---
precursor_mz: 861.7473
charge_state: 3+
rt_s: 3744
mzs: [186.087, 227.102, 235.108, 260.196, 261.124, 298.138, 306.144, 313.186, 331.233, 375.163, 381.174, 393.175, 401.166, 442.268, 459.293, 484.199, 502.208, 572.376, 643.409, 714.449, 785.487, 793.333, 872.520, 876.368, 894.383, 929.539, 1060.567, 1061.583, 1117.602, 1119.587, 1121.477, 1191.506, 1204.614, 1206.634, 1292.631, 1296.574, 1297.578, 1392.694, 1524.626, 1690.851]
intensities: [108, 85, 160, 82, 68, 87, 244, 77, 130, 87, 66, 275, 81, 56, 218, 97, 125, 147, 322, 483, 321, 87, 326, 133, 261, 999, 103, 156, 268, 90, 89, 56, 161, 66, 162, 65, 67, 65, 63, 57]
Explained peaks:
260.196 → y2 +LK
331.233 → y3 +A
459.293 → y4 +Q
572.376 → y5 +L
643.409 → y6 +A
714.449 → y7 +A
785.487 → y8 +A
872.520 → y9 +S
929.539 → y10 +G
1060.567 → y11 +M
1117.602 → y12 +G
306.144 → b3 +SAF
393.175 → b4 +S
793.333 → b8
894.383 → b9 +T
1191.506 → b12 +PEA
442.268 → y4-NH3
375.163 → b4-H2O
876.368 → b9-H2O
227.102 → internal-PE
235.108 → internal-FS
298.138 → internal-PEA
313.186 → internal-ALQ
401.166 → internal-PSSE
Sequences that fit:
- SAFSPSSETPEATSSGMGSAAALQALK, 99%
Mods: none; Elemental formula: C108H175N29O42S; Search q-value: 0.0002; Protein: DUF7721 domain-containing protein (SMACR_00186, A0A8S9A4J2); Protein positions: 128-154; Protein's organism: Sordaria macrospora; Termini: one end was not made by the enzyme; Order not fixed by the main ion series: S1-F3, P5-E8, P10-A12, T13-S15, L26-K27

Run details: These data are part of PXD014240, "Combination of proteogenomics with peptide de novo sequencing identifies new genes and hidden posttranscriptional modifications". Source species: Sordaria macrospora. The sample: strain: R19027 (wild type); genotype: wild type; genome: PRJNA391581; material: mycelium; time: 7 days; medium: BMM liquid medium; method: trypsin digestion, pH 8. Digestion of the proteins employed trypsin.